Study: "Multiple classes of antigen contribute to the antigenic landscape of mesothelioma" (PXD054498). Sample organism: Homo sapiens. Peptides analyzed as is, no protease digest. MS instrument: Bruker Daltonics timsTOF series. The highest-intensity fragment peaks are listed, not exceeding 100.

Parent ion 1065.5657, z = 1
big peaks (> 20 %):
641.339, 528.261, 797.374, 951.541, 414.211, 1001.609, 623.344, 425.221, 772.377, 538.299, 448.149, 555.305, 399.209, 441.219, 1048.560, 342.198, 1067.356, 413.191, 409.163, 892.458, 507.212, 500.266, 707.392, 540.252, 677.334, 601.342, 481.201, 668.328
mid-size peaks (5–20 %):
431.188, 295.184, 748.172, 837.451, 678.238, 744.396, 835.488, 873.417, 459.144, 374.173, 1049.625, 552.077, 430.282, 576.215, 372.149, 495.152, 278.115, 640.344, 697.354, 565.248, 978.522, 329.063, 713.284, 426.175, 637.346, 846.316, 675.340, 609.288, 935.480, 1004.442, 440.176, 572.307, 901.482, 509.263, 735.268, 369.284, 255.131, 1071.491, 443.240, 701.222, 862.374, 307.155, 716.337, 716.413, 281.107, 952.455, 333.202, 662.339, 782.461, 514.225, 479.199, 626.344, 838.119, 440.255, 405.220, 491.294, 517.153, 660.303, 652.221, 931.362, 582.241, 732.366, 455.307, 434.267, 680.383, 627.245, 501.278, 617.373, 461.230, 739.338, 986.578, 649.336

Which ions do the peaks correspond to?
{"b3": 342.198, "int. ELM": 374.173, "b4": 399.209, "y3": 425.221, "int. GELM": 431.188, "a5": 500.266, "a5 isotope": 501.278, "b5": 528.261, "y4": 538.299, "b6-H2O": 623.344, "b6": 641.339, "y5-H2O": 649.336, "a7": 744.396, "b7": 772.377, "y7": 837.451, "prec-NH3": 1048.560}

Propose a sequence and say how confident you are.
DLLGELMKF
Probability correct: 99%
Not ruled out: none

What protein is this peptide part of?
Short transient receptor potential channel 4-associated protein (TRPC4AP, Q8TEL6), residues 584 to 592.

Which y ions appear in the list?
y3, y4 and y7.